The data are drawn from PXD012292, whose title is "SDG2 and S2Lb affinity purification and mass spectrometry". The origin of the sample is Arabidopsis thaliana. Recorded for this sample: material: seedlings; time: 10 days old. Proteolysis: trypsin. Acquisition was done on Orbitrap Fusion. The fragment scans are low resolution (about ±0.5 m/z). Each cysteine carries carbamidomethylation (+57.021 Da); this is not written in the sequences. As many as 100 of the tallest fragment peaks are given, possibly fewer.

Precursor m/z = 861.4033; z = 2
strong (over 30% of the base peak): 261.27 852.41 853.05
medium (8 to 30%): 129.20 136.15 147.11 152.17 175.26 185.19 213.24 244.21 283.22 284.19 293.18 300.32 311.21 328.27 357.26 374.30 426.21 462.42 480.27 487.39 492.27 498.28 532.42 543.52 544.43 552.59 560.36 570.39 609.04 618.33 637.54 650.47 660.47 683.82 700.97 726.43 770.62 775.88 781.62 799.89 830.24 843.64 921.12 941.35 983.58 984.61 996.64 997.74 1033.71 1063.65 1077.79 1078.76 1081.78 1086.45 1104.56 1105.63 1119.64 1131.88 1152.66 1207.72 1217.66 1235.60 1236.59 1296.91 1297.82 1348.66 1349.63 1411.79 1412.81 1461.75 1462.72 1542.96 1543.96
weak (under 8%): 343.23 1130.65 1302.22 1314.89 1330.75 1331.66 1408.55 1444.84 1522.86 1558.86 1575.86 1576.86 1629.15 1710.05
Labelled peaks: 129.20 [y1-H2O], 136.15 [Imm-Y], 147.11 [y1], 152.17 [a1], 244.21 [y2-NH3], 261.27 [y2], 283.22 [a2], 293.18 [b2-H2O], 311.21 [b2], 357.26 [y3-NH3], 374.30 [y3], 426.21 [b3], 487.39 [y4], 570.39 [b5], 618.33 [y5 or b11²⁺], 726.43 [b7], 781.62 [y6], 852.41 [precursor-H2O²⁺], 941.35 [b9], 996.64 [y8], 1086.45 [b10-H2O], 1104.56 [b10], 1105.63 [b10 M+1], 1152.66 [y10], 1235.60 [b11], 1236.59 [b11 M+1], 1330.75 [b12-H2O], 1348.66 [b12], 1349.63 [b12 M+1], 1411.79 [y13], 1412.81 [y13 M+1], 1444.84 [b13-NH3], 1461.75 [b13], 1462.72 [b13 M+1], 1542.96 [y14], 1543.96 [y14 M+1], 1558.86 [b14-NH3], 1575.86 [b14], 1576.86 [b14 M+1]
Putative IDs:
1) (+42.01)-HMDGSGVNTYMLINK - 70%